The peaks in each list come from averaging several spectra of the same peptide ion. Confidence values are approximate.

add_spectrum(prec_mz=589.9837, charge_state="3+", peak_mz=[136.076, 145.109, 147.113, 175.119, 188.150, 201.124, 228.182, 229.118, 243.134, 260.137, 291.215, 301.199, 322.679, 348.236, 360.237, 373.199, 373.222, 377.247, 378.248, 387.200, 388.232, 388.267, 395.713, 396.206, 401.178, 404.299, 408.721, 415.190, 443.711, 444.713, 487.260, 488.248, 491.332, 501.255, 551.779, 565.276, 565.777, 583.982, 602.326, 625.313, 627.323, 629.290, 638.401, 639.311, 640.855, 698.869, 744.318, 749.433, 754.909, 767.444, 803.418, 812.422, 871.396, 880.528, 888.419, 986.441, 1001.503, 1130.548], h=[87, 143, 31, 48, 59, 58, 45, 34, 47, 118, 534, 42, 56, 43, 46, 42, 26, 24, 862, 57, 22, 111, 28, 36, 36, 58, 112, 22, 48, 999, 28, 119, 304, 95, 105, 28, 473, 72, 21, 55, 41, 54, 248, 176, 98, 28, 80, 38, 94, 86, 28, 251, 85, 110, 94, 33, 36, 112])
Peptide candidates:
1. (itraq4)-DIDREDIEFISK(itraq4) - 0.99
Modifications: an iTRAQ 4-plex tag on the N-terminus and an iTRAQ 4-plex tag on K12
Elemental formula: C72[13C]6H126N18[15N]2O26
Monoisotopic mass: 1766.9294 Da
Explained intensity: 77%
Residues whose order the peaks leave open: none
Ion assignments:
| m/z | ion |
|---|---|
| 145.11 | intact tag |
| 201.12 | internal-IS |
| 229.12 | internal-ID |
| 243.13 | internal-IE |
| 260.14 | b1 |
| 291.22 | y1 |
| 322.68 | b4(2+) |
| 360.24 | y2-H2O |
| 373.22 | b2 |
| 378.25 | y2 |
| 387.20 | b5(2+) |
| 401.18 | internal-DRE |
| 444.71 | b6(2+) |
| 488.25 | b3 |
| 491.33 | y3 |
| 501.26 | b7(2+) |
| 565.78 | b8(2+) |
| 583.98 | prec-H2O(3+) |
| 627.32 | b4-NH3 |
| 638.40 | y4 |
| 639.31 | b9(2+) |
| 640.86 | y9(2+) |
| 749.43 | y5-H2O |
| 754.91 | y11(2+) |
| 767.44 | y5 |
| 871.40 | b6-NH3 |
| 880.53 | y6 |
| 888.42 | b6 |
| 1001.50 | b7 |
| 1130.55 | b8 |

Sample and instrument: organism=Plasmodium falciparum. MS2 fragmentation method: HCD.